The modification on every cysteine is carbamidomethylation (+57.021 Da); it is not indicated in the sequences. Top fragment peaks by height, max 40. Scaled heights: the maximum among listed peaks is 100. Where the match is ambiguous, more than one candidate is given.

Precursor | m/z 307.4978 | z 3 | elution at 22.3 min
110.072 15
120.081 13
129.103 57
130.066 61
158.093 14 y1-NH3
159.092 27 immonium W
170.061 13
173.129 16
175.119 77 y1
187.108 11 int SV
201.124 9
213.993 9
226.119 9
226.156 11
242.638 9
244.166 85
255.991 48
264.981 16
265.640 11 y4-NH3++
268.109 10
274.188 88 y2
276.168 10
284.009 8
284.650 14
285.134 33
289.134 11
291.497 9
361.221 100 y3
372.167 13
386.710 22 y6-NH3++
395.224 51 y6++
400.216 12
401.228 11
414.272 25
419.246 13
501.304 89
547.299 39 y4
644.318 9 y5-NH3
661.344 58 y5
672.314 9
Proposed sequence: MKNWSVR 0.99
Precursor mass error: +1.9 ppm; Intensity explained: 44%; Backbone bonds with an ion: 6 of 6; Protein match: Lysophosphatidic acid receptor 6 (LPAR6, P43657); Location: 304-310

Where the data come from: The biological source of the sample is Homo sapiens. The protease here was trypsin. The peptide ions were fragmented by HCD.